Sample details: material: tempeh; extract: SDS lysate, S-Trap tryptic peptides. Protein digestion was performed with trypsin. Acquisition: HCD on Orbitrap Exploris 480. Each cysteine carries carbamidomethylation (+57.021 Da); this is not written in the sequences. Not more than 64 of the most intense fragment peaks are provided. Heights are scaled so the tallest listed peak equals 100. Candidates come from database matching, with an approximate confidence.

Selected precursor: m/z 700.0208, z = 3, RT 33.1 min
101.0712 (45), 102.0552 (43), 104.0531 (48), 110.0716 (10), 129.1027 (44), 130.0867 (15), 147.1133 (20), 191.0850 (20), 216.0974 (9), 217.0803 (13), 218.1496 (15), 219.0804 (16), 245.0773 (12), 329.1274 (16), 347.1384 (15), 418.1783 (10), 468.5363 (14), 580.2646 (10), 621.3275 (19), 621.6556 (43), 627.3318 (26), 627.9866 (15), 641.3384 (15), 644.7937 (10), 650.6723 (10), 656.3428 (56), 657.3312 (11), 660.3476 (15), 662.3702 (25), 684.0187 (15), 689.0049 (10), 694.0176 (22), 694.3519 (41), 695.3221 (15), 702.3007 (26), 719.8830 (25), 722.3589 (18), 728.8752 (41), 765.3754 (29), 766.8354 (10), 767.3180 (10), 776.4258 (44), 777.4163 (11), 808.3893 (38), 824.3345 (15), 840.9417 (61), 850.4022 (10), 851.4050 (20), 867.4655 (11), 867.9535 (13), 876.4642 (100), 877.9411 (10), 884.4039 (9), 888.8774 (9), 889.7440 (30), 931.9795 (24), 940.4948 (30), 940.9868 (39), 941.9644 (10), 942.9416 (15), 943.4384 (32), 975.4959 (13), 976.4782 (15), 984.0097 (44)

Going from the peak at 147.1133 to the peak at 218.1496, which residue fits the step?
A residue mass of 71.0371, that of alanine (A), matches the observed gap of 71.0363.

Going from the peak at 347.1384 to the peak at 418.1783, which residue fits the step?
Difference 71.0399, in line with alanine (A) (residue mass 71.0371).

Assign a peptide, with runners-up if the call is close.
MSQAELDKQAARQHNTAAK - almost certain

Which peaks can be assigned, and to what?
y1 = 147.1133 | y2 = 218.1496 | y6 = 641.3384 | y12^2 = 662.3702 | y13^2 = 719.8830 | y14^2 = 776.4258 | y15^2 = 840.9417 | y16^2 = 876.4642 | y17^2 = 940.4948 | y17^3 = 627.3318 | y18^2 = 984.0097 | y18^3 = 656.3428 | b2 = 219.0804 | b3 = 347.1384 | b4 = 418.1783 | b18^2 = 976.4782 | y1-H2O = 129.1027 | y1-NH3 = 130.0867 | y16-H2O^2 = 867.4655 | y16-NH3^2 = 867.9535 | y17-NH3^2 = 931.9795 | y18-NH3^2 = 975.4959 | b3-H2O = 329.1274 | a2 = 191.0850 | prec-H2O^3 = 694.0176 | prec-NH3^3 = 694.3519 | int. SQ = 216.0974 | Imm-Q = 101.0712 | Imm-E = 102.0552 | Imm-M = 104.0531 | Imm-H = 110.0716